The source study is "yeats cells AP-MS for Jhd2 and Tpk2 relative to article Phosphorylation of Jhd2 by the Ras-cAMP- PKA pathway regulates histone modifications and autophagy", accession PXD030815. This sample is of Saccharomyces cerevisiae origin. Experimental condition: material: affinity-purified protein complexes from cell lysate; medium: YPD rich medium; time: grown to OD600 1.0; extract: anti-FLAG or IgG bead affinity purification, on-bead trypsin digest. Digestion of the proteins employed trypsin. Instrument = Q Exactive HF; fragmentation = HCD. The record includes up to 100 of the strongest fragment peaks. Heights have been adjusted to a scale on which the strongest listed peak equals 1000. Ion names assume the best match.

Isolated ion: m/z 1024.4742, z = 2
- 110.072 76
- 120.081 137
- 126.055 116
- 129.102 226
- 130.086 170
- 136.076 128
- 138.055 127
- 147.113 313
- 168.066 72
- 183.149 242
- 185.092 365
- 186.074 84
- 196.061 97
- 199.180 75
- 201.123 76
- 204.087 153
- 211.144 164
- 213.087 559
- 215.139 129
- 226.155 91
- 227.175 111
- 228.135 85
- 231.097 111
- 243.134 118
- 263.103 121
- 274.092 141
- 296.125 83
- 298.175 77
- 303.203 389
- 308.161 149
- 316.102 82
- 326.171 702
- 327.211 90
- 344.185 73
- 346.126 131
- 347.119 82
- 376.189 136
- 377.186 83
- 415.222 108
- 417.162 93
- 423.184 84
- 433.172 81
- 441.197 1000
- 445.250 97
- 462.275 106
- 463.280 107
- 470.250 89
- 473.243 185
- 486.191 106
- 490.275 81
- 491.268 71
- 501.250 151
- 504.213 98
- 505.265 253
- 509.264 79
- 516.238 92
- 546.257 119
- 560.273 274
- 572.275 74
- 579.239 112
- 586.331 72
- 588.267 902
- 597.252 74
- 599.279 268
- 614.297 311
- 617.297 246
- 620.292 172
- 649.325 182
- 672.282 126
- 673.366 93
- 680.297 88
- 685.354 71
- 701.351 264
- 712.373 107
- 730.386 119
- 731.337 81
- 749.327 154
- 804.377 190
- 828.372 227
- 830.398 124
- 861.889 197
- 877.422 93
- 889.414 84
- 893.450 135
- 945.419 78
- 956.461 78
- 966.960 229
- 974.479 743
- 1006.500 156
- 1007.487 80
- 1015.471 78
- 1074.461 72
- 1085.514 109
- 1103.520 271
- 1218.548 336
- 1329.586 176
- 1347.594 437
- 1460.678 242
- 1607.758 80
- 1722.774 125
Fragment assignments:
147.11: y_1
303.20: y_3
505.27: y_5
620.29: y_6
749.33: y_7
877.42: y_8
974.48: y_9
1103.52: y_10
1218.55: y_11
1347.59: y_12
1460.68: y_13
1607.76: y_14
804.38: y_14^2
1722.77: y_15
861.89: y_15^2
966.96: y_17^2
213.09: b_2
326.17: b_3
441.20: b_4
588.27: b_5
701.35: b_6
830.40: b_7
945.42: b_8
1074.46: b_9
129.10: y_1-H2O
130.09: y_1-NH3
956.46: y_9-H2O
1085.51: y_10-H2O
1329.59: y_12-H2O
308.16: b_3-H2O
423.18: b_4-H2O
185.09: a_2
298.18: a_3
560.27: a_5
1015.47: p-H2O^2
183.15: internal-PI-CO
211.14: internal-PI
215.14: internal-IE-CO
226.16: internal-PK
243.13: internal-IE
263.10: internal-DF
376.19: internal-IDF
473.24: internal-PIDF
672.28: internal-PKEDSD
120.08: imm. F
Proposed peptides:
1) DPIDFIEDEPKEDSDGVK - 99%
Modifications: none
Monoisotopic mass: 2046.9270 Da
Protein match: Eukaryotic translation initiation factor 3 subunit C (NIP1, P32497)
Protein positions: 346-363
Order not fixed by the main ion series: S14-D15, G16-V17